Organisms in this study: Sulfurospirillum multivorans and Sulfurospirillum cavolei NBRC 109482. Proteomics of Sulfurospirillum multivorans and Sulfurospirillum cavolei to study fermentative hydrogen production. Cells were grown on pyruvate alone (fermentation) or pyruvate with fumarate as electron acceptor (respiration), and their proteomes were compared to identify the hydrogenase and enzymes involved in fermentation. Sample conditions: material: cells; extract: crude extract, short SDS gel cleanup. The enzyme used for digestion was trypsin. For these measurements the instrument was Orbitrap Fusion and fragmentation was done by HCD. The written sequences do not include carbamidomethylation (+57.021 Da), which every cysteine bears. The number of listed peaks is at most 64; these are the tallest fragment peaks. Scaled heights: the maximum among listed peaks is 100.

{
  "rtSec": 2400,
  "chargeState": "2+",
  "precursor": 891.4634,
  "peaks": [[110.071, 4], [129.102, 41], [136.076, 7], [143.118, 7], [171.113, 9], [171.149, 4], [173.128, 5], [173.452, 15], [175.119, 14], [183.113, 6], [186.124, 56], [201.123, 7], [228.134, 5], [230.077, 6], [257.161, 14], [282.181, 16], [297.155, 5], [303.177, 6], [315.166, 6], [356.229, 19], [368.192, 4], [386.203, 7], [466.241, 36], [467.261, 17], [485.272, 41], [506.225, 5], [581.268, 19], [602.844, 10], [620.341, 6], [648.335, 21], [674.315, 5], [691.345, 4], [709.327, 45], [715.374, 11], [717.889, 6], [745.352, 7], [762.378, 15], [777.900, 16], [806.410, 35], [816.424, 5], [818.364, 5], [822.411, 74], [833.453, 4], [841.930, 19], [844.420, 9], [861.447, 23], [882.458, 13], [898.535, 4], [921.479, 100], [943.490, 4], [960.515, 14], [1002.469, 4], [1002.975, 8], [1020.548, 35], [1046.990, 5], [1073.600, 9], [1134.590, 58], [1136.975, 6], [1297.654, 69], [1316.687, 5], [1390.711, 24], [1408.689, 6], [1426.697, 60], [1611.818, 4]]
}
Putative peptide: VAGKEYNVVIQDYQR
Estimated confidence: firm, 99%
Elemental formula: C79H124N22O25 | Intensity explained: 82% | Bonds covered: 14 of 14 | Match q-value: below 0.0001 | Source protein: Large ribosomal subunit protein bL25 (rplY, A0AA86AL29)
Interpreted peaks:
y7+ 921.479
y6+ 822.411
y10+ 1297.654
y11+ 1426.697
y9+ 1134.590
int(GK) 186.124
y5+ 709.327
b5+ 485.272
y3+ 466.241
y8+ 1020.548
y13++ 806.410
b8+ 861.447
b6+ 648.335
b4+ 356.229
y14++ 841.930
y4+ 581.268
b5-H2O+ 467.261
y12++ 777.900
b7+ 762.378
int(AGK) 257.161
b9+ 960.515
y1+ 175.119
parent-H2O++ 882.458
b2+ 171.113
b10+ 1073.600
b8-NH3+ 844.420
Imm-Y 136.076
a2+ 143.118
b7-NH3+ 745.352
int(AGKE) 386.203
a6+ 620.341
int(GKE) 315.166
y11-H2O+ 1408.689
y2+ 303.177
b3+ 228.134
int(EYNV) 506.225
b12+ 1316.687
int(GKE-H2O) 297.155
b9-NH3+ 943.490
y13+ 1611.818
a8+ 833.453